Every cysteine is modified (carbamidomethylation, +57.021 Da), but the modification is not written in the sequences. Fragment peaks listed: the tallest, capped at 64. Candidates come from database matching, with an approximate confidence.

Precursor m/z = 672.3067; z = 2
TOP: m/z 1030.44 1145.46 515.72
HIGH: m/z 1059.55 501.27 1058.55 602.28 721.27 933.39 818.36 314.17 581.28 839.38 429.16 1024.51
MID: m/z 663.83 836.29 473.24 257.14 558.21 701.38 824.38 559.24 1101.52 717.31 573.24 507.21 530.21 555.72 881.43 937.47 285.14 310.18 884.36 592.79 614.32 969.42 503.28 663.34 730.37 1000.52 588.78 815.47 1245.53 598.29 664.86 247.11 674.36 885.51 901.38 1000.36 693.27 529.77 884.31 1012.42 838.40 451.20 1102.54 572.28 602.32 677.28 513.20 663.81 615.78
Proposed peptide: VVDPDTDEYYK, probability 99%
Formula: C60H86N12O23
Mass error: +4.4 ppm
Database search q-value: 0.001
Neutral mass: 1342.599 Da
Cleavage: one end was not made by the enzyme
Peak assignments: y2 310.18, y3 473.24, y4 602.28, y5 717.31, y6 818.36, y7 933.39, y8 1030.44, y8++ 515.72, y9 1145.46, y9++ 573.24, b3 314.17, y8-H2O 1012.42, y8-NH3++ 507.21, int. DPDT 429.16, int. PDTDE 558.21, int. PDTDEY 721.27

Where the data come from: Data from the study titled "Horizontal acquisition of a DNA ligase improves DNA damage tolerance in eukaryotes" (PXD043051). Taxon: Adineta vaga. Sample details: material: whole animal soluble protein extract. The protease here was trypsin. Which instrument? timsTOF Pro.